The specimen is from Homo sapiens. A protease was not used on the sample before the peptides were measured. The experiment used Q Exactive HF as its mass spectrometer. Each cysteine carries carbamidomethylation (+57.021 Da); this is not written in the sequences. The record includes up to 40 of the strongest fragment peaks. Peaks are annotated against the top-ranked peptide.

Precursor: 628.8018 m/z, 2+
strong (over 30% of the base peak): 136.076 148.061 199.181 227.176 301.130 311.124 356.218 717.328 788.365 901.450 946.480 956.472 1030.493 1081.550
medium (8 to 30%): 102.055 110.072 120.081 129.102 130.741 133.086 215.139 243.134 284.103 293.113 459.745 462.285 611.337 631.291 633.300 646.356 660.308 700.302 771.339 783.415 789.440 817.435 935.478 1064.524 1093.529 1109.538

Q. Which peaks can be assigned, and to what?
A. 102.055 E immonium | 110.072 H immonium | 120.081 F immonium | 136.076 Y immonium | 148.061 y1 | 215.139 int LE-CO | 243.134 int LE | 293.113 y2-H2O | 301.130 b2 | 311.124 y2 | 789.440 a6 | 817.435 b6 | 946.480 b7 | 956.472 y7 | 1081.550 a8 | 1093.529 y8 | 1109.538 b8

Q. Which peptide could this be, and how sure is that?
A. {"YHKQFLEYE": "99%"}

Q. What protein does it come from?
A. Ubiquitin carboxyl-terminal hydrolase 22 (USP22, Q9UPT9), residues 517 to 525.

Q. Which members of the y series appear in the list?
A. y1, y2, y7 and y8.